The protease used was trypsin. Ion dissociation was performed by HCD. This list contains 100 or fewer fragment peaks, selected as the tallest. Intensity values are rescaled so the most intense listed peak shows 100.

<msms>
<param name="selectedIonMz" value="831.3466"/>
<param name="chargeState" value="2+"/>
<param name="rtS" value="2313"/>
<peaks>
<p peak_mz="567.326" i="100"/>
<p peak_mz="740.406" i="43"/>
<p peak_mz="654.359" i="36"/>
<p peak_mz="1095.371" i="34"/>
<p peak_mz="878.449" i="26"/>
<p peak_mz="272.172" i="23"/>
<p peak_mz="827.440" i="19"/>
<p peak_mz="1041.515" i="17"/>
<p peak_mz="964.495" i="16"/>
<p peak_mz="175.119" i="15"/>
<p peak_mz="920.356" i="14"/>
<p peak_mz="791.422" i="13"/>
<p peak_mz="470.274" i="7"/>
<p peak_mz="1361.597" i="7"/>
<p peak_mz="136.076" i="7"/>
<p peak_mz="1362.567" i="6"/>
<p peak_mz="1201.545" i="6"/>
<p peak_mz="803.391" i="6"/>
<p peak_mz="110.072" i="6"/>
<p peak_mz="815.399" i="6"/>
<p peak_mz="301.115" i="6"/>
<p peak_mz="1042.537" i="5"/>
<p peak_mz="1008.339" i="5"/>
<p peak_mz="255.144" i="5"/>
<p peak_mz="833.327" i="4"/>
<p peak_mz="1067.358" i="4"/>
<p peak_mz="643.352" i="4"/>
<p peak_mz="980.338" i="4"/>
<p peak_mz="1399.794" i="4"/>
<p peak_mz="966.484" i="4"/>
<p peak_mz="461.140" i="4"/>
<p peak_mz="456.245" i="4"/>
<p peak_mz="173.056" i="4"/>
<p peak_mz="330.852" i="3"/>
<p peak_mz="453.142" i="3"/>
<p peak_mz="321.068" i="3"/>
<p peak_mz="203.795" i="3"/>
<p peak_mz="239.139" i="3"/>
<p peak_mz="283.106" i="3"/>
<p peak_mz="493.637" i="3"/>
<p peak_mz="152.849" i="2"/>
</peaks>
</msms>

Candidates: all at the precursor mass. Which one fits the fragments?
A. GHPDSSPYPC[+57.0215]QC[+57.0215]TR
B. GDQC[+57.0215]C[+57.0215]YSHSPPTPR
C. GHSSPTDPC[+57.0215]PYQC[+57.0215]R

B, namely GDQC[+57.0215]C[+57.0215]YSHSPPTPR. Number of matched b and y ions: 1 for A, 13 for B and 1 for C.

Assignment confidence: secure
Interpreted peaks:
ion	m/z
immonium H	110.072
immonium Y	136.076
b2+	173.056
y1+	175.119
y2-NH3+	255.144
y2+	272.172
b3-H2O+	283.106
b3+	301.115
int. C[+57.0215]C[+57.0215]	321.068
y4+	470.274
y5+	567.326
y6+	654.359
y7+	791.422
y8+	878.449
a8+	980.338
b8+	1008.339
y9+	1041.515
b9+	1095.371
y10+	1201.545